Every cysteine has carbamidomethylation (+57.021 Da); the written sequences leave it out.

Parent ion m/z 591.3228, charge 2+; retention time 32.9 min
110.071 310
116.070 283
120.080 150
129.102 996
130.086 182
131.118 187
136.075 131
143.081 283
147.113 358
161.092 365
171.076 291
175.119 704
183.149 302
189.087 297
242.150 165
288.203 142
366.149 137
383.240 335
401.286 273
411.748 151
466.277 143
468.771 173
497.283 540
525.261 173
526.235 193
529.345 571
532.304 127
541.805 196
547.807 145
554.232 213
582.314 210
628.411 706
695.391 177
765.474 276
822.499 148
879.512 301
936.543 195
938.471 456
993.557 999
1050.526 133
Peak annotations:
110.071 → immonium H
161.092 → a2+
171.076 → b2-H2O+
175.119 → y1+
189.087 → b2+
242.150 → internal QL
288.203 → y2+
383.240 → y6++
401.286 → y3+
411.748 → y7++
468.771 → y9++
497.283 → y10++
526.235 → a7+
529.345 → y4+
547.807 → y11++
554.232 → b7+
582.314 → precursor-H2O++
628.411 → y5+
765.474 → y6+
822.499 → y7+
879.512 → y8+
936.543 → y9+
993.557 → y10+
Candidate sequences:
* STGGGGHVQLLR | 0.99
Mods: none
Elemental formula: C49H84N18O16
Matched intensity: 64%
Protein match: Polyunsaturated fatty acid lipoxygenase ALOX12 (ALOX12, P18054)
Species: Homo sapiens

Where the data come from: The sample was prepared from Homo sapiens. Fragmentation type: HCD.